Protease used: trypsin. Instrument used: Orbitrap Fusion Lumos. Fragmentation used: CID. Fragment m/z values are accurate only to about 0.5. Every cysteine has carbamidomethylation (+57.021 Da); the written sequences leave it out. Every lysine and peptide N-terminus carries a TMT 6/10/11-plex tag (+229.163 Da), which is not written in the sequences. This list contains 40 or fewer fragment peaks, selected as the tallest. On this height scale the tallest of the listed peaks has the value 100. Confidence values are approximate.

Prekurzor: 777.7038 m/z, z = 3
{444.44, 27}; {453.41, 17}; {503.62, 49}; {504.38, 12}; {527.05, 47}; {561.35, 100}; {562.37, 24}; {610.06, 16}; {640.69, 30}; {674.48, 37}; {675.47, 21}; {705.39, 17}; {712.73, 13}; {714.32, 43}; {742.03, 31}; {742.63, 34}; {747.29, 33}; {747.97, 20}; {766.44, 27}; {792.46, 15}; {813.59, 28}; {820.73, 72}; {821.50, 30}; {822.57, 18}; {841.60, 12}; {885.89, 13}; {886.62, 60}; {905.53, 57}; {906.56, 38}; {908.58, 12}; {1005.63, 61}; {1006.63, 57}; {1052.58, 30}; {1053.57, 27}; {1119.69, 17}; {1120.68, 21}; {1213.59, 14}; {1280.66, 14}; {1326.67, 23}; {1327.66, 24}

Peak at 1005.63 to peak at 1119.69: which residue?
The two peaks differ by 114.06; this matches asparagine (N), residue mass 114.04.

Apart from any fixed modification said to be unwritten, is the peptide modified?
No.

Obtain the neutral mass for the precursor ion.
In daltons, 2330.090, from (m/z − 1.00728) × 3.

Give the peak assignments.
504.38 → y4
561.35 → y5
674.48 → y6
821.50 → y7
908.58 → y8
1005.63 → y9
503.62 → y9++
1119.69 → y10
640.69 → y11++
714.32 → y12++
705.39 → b4
792.46 → b5
905.53 → b6
453.41 → b6++
1052.58 → b7
1326.67 → b9
712.73 → b10++
885.89 → b13++
820.73 → b12-H2O++
562.37 → y5 iso1
675.47 → y6 iso1
822.57 → y7 iso1
906.56 → b6 iso1
1327.66 → b9 iso1

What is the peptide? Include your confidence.
DCEASLFCNPSFIGDTLR
ID confidence: high, 99%

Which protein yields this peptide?
E3 ubiquitin-protein ligase RNF213 (RNF213, Q63HN8), residues 2228 to 2245.